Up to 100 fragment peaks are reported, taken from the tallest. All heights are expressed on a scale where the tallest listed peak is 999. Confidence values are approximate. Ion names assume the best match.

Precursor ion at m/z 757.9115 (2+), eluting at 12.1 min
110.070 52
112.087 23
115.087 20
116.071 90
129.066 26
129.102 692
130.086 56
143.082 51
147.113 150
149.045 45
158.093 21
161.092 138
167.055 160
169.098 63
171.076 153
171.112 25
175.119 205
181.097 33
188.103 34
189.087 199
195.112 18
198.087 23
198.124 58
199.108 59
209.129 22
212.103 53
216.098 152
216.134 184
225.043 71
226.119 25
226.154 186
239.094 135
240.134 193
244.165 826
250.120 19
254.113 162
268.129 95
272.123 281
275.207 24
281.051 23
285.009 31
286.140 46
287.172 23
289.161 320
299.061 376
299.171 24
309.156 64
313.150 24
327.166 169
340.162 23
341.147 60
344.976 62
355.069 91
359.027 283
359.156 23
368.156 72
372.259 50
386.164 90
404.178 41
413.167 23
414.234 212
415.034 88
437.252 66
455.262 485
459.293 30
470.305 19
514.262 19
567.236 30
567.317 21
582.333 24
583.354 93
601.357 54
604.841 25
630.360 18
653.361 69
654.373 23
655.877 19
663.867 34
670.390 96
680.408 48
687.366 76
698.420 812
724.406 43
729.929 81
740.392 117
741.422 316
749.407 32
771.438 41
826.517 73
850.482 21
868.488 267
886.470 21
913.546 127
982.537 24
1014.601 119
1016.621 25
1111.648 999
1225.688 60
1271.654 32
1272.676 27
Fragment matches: 147.113 [y1] | 244.165 [y2] | 372.259 [y3] | 459.293 [y4] | 601.357 [y6] | 698.420 [y7] | 826.517 [y8] | 913.546 [y9] | 1014.601 [y10] | 1111.648 [y11] | 1225.688 [y12] | 663.867 [y13^2] | 189.087 [b2] | 404.178 [b4] | 1271.654 [b13] | 129.102 [y1-18] | 130.086 [y1-17] | 226.154 [y2-18] | 583.354 [y6-18] | 680.408 [y7-18] | 604.841 [y12-17^2] | 171.076 [b2-18] | 272.123 [b3-18] | 386.164 [b4-18] | 161.092 [a2] | 749.407 [parent-17^2] | 240.134 [int. PAA] | 268.129 [int. PTS-18] | 286.140 [int. PTS] | 287.172 [int. ASK] | 313.150 [int. TNP] | 327.166 [int. PAAS] | 414.234 [int. PTSK] | 455.262 [int. PAASK]
Proposed peptides:
1. STTNPTSKPAASKPK - secure, 99%
Modified residues: none | Calculated mass: 1513.8100 Da | Mass error: -1.0 ppm | Explained intensity: 58% | Cleavages seen: 12 of 14 | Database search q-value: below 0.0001 | Protein: Putative histone h1/h5 (G4V6K8) | Protein positions: 140-154 | Organism: Schistosoma mansoni | Order not shown by the fragments: S1-T2

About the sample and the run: Origin (species): Schistosoma mansoni. Experimental condition: material: male head; time: adult, 45 days after mouse infection; sex: male. Enzyme: trypsin.